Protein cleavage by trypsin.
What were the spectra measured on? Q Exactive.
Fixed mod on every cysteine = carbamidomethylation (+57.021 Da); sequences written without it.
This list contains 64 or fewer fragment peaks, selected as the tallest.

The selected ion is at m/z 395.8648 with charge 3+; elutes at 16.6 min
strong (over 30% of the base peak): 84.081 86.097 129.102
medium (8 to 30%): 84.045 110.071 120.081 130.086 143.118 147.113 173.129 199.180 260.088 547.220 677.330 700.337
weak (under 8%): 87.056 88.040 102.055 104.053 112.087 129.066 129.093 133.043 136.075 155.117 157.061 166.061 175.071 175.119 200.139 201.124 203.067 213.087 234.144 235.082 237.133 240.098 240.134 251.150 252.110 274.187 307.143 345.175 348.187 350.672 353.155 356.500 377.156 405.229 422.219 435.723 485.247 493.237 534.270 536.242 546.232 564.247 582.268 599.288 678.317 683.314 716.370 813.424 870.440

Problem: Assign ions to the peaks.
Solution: 147.11 -> y1 +K, 234.14 -> y2 +S, 348.19 -> y3 +N, 485.25 -> y4 +H, 599.29 -> y5 +N, 700.34 -> y6 +T, 350.67 -> y6^2+, 813.42 -> y7 +L, 870.44 -> y8 +G, 435.72 -> y8^2+, 493.24 -> y9^2+ +D, 201.12 -> b2 +LS, 129.10 -> y1-H2O, 130.09 -> y1-NH3, 582.27 -> y5-NH3, 683.31 -> y6-NH3, 173.13 -> a2, 175.07 -> internal SD-CO, 203.07 -> internal SD, 252.11 -> internal NH, 260.09 -> internal SDG, 353.16 -> internal TNH, 84.08 -> imm(K-NH3), 86.10 -> imm(L/I), 87.06 -> imm(N), 88.04 -> imm(D), 110.07 -> imm(H)

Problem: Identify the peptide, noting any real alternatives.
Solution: LSDGLTNHNSK
Estimated confidence: 99%

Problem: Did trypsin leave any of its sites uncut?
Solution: No, none.